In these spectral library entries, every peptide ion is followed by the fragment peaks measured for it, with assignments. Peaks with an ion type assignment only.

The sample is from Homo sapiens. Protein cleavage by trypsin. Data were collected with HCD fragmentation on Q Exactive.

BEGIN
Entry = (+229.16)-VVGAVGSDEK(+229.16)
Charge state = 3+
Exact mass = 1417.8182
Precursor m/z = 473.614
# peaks
    145.061 ... 26 <internal GS>
    175.071 ... 26 <internal SD-CO>
    185.056 ... 46 <internal SD-H2O>
    203.067 ... 36 <internal SD>
    217.082 ... 43 <internal DE-CO>
    230.170 ... 406 <whole tag>
    244.157 ... 30 <y2-H2O(2+)>
    245.076 ... 36 <internal DE>
    301.244 ... 128 <a1>
    329.238 ... 263 <b1>
    373.697 ... 27 <y5-H2O(2+)>
    376.275 ... 605 <y1>
    400.311 ... 30 <a2>
    428.307 ... 154 <b2>
    485.328 ... 704 <b3>
    487.308 ... 131 <y2-H2O>
    505.318 ... 392 <y2>
    528.371 ... 311 <a4>
    556.365 ... 1000 <b4>
    602.334 ... 26 <y3-H2O>
    620.345 ... 220 <y3>
    627.437 ... 47 <a5>
    655.433 ... 112 <b5>
    707.377 ... 71 <y4>
    712.455 ... 90 <b6>
    746.389 ... 71 <y5-H2O>
    764.399 ... 145 <y5>
END
Match probability: 99%

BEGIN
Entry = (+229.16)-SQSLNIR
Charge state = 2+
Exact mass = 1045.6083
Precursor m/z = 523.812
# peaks
    158.093 ... 178 <y1-NH3>
    175.119 ... 746 <y1>
    230.170 ... 1000 <whole tag>
    288.203 ... 138 <y2>
    317.202 ... 125 <b1>
    385.220 ... 152 <y3-NH3>
    445.261 ... 292 <b2>
    504.298 ... 154 <a3>
    514.282 ... 120 <b3-H2O>
    532.293 ... 588 <b3>
    602.363 ... 109 <y5>
    617.383 ... 180 <a4>
    645.375 ... 354 <b4>
    731.428 ... 192 <a5>
    759.420 ... 730 <b5>
END
Match probability: 99%

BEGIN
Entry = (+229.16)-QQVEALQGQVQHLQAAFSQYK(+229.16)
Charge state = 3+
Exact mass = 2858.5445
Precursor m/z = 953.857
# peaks
    186.087 ... 212 <internal QG>
    230.170 ... 1000 <whole tag>
    358.229 ... 312 <b1>
    376.276 ... 822 <y1>
    379.209 ... 171 <internal QHL>
    486.287 ... 411 <b2>
    539.338 ... 475 <y2>
    557.361 ... 169 <a3>
    585.356 ... 380 <b3>
    667.396 ... 257 <y3>
    714.398 ... 646 <b4>
    754.430 ... 530 <y4>
    785.435 ... 994 <b5>
    788.424 ... 232 <b12(2+)>
    844.966 ... 196 <b13(2+)>
    898.519 ... 819 <b6>
    901.498 ... 499 <y5>
    908.994 ... 149 <b14(2+)>
    972.536 ... 426 <y6>
    1026.579 ... 382 <b7>
    1043.571 ... 484 <y7>
    1083.601 ... 255 <b8>
    1154.603 ... 209 <y8-NH3>
    1171.631 ... 666 <y8>
    1211.655 ... 516 <b9>
    1284.715 ... 314 <y9>
    1310.717 ... 322 <b10>
    1421.773 ... 160 <y10>
    1438.788 ... 367 <b11>
END
Match probability: 99%

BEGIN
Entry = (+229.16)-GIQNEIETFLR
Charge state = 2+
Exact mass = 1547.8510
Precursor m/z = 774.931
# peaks
    120.081 ... 429 <Imm-F>
    158.093 ... 165 <y1-NH3>
    175.119 ... 779 <y1>
    230.170 ... 1000 <whole tag>
    259.197 ... 150 <a1>
    271.176 ... 189 <y2-NH3>
    287.191 ... 484 <b1>
    372.281 ... 372 <a2>
    400.275 ... 286 <b2>
    528.334 ... 347 <b3>
    536.319 ... 479 <y4>
    642.378 ... 282 <b4>
    665.362 ... 120 <y5>
    743.427 ... 227 <a5>
    766.421 ... 120 <p-NH3(2+)>
    771.420 ... 886 <b5>
    778.447 ... 207 <y6>
    856.509 ... 112 <a6>
    884.504 ... 271 <b6>
    1013.548 ... 303 <b7>
    1021.533 ... 142 <y8>
    1096.587 ... 155 <b8-H2O>
    1114.594 ... 222 <b8>
    1132.568 ... 123 <y9-NH3>
    1149.587 ... 201 <y9>
    1261.665 ... 131 <b9>
END
Match probability: 99%

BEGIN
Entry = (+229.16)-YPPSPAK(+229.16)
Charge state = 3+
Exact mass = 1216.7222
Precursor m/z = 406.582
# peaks
    167.081 ... 24 <internal PS-H2O>
    185.092 ... 31 <internal PS>
    230.170 ... 253 <whole tag>
    272.686 ... 90 <y3(2+)>
    365.239 ... 1000 <a1>
    376.276 ... 208 <y1>
    447.313 ... 192 <y2>
    462.291 ... 47 <a2>
    490.286 ... 129 <b2>
    544.366 ... 280 <y3>
    631.398 ... 62 <y4>
    728.451 ... 114 <y5>
END
Match probability: 99%